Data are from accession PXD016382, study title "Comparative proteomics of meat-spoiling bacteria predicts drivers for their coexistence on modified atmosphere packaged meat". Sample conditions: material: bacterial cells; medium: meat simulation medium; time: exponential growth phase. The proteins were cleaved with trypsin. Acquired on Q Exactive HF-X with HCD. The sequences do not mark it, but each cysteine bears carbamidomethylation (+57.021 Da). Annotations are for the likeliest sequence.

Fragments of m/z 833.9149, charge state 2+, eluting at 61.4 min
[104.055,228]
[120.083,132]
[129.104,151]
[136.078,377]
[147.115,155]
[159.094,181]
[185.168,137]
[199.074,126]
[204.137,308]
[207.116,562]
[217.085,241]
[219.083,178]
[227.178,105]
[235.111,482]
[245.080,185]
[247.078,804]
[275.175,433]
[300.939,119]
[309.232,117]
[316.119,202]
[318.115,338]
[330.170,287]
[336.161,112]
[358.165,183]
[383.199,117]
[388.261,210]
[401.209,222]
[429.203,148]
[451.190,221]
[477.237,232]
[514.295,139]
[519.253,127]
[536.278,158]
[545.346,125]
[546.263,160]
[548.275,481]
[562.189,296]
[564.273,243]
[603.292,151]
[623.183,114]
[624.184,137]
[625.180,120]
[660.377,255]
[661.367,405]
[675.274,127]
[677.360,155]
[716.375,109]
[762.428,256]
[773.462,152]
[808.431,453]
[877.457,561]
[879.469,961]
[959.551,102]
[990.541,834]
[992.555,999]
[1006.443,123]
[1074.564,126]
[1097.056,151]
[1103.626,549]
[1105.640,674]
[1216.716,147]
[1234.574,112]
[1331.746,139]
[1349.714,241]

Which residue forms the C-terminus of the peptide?
Lysine [K].

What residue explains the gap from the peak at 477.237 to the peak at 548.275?
A residue mass of 71.037, that of alanine (A), matches the observed gap of 71.038.

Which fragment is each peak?
147.115 = y1, 477.237 = y4, 548.275 = y5, 808.431 = y7, 879.469 = y8, 992.555 = y9, 1105.640 = y10, 1349.714 = y12, 247.078 = b2, 318.115 = b3, 562.189 = b5, 675.274 = b6, 129.104 = y1-18, 219.083 = a2, 316.119 = int AN[Deamidated]E, 358.165 = int N[Deamidated]EI, 429.203 = int AN[Deamidated]EI, 104.055 = immonium M, 120.083 = immonium F

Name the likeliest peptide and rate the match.
MDAN[Deamidated]EIIAFIANSEK
P(correct): 98%

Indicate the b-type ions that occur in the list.
b2, b3, b5 and b6.